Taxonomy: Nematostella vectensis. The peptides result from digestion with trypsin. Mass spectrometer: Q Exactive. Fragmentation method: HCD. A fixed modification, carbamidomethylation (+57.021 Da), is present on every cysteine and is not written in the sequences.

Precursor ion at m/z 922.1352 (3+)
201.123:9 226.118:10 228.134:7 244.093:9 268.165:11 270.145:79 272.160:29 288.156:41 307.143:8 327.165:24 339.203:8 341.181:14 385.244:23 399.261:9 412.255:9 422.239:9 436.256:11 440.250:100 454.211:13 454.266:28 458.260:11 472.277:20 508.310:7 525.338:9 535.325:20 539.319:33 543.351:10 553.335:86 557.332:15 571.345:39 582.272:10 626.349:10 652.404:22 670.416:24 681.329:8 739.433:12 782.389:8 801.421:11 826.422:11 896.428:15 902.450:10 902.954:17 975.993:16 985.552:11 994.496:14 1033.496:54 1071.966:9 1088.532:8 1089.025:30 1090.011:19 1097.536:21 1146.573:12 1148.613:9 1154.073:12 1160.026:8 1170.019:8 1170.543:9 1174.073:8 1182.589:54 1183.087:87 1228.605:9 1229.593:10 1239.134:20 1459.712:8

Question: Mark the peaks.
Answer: y2 at 307.143, y3 at 454.211, y4 at 582.272, y5 at 681.329, y6 at 782.389, y7 at 896.428, y8 at 1033.496, y9 at 1146.573, y13++ at 801.421, y15++ at 902.450, y16++ at 975.993, y18++ at 1097.536, y19++ at 1154.073, y20++ at 1182.589, y21++ at 1239.134, y21+++ at 826.422, b3 at 288.156, b5 at 458.260, b6 at 571.345, y10-NH3 at 1228.605, y18-H2O++ at 1088.532, y18-NH3++ at 1089.025, y20-NH3++ at 1174.073, b3-H2O at 270.145, b5-H2O at 440.250, b6-H2O at 553.335, a6 at 543.351, internal-TV at 201.123, internal-VQ at 228.134, internal-QD at 244.093, internal-LGLQ at 412.255, y15++ 13C at 902.954, y20++ 13C at 1183.087

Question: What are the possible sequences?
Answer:
- TSVLGLQDFSDIDKVIHNTVQFCK (99%)